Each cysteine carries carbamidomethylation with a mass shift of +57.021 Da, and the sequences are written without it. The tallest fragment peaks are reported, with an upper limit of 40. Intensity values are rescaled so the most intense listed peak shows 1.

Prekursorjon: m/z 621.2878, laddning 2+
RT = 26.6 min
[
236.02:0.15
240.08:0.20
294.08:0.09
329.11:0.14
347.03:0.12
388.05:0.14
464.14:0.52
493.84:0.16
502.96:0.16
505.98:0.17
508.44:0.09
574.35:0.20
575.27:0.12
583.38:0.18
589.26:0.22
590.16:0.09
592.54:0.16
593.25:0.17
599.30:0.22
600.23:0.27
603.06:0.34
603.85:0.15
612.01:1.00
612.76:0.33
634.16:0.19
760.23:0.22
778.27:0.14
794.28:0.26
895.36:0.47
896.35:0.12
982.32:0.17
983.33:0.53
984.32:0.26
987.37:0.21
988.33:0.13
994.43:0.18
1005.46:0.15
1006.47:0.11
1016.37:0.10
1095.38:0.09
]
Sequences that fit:
  CSVTCGIGIM[Oxidation]K - very high
Matched intensity: 41%
Measured neutral mass: 1240.561 Da
Ions assigned:
294.08 → y_2
329.11 → b_3-18
347.03 → b_3
464.14 → y_4
612.01 → parent-18^2
634.16 → y_6
760.23 → b_7-18
778.27 → b_7
794.28 → y_7
895.36 → y_8
896.35 → y_8+i
994.43 → y_9
1095.38 → b_10

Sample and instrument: Instrument: Orbitrap Fusion ETD (fragmentation by CID). Fragment tolerance: 0.5 m/z. The sample consists of synthetic peptides.